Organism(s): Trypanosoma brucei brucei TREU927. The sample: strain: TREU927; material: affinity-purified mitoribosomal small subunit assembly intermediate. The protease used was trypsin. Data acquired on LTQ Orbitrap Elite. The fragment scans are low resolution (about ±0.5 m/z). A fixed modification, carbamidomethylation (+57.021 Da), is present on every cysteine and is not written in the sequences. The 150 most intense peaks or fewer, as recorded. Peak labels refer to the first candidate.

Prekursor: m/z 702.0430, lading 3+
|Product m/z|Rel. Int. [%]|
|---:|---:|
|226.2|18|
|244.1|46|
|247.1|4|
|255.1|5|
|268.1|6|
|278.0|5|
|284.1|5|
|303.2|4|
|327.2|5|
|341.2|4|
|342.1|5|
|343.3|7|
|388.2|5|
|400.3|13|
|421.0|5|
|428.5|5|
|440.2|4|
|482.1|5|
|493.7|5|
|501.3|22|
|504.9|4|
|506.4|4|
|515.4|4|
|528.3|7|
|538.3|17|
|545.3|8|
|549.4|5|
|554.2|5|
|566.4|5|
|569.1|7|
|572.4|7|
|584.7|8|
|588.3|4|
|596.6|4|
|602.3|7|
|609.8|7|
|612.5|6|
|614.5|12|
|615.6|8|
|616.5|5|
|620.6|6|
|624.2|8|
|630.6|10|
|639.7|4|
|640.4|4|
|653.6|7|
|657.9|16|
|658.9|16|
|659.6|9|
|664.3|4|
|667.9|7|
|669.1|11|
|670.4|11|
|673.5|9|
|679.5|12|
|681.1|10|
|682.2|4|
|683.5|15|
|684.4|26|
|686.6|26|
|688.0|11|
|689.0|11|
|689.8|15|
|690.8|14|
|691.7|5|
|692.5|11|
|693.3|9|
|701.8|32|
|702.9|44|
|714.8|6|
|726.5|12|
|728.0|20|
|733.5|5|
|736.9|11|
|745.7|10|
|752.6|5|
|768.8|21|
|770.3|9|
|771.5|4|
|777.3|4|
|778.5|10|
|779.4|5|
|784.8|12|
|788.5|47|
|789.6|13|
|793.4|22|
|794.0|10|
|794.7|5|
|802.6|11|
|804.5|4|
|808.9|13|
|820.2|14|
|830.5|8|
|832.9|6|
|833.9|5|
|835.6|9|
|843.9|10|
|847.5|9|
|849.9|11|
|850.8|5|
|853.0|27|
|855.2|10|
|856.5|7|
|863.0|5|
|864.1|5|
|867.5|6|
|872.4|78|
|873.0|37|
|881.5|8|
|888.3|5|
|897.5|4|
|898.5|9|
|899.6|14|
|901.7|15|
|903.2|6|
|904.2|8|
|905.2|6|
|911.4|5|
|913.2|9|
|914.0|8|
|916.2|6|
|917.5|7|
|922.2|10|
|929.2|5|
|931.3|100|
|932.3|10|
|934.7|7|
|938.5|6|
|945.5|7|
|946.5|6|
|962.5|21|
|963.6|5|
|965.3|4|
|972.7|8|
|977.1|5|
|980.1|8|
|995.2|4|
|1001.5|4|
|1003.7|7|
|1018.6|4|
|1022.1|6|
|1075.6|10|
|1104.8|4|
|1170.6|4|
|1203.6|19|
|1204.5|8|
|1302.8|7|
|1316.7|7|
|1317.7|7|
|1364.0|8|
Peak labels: 244.1 = y2, 343.3 = y3, 400.3 = y4, 501.3 = y5, 614.5 = y6, 788.5 = y8, 901.7 = y9, 778.5 = y15^2, 549.4 = b5, 962.5 = b9, 1075.6 = b10, 538.3 = b10^2, 1203.6 = b11, 1316.7 = b12, 658.9 = b12^2, 802.6 = b15^2, 853.0 = b16^2, 881.5 = b17^2, 931.3 = b18^2, 226.2 = y2-H2O, 683.5 = y7-H2O, 684.4 = y7-NH3, 736.9 = b14-H2O^2, 872.4 = b17-H2O^2, 922.2 = b18-H2O^2, 789.6 = y8 M+1, 963.6 = b9 M+1, 1204.5 = b11 M+1, 1317.7 = b12 M+1
Putative IDs:
* CFGALNADILQISSLTGVPK (99%)
Mods: only the fixed ones; Matched intensity: 38%; Bonds covered: 10 of 19; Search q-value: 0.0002; Protein match: Uncharacterized protein (Tb06.26G9.580, Q587C2); Organism: Trypanosoma brucei; Precursor neutral mass: 2103.107 Da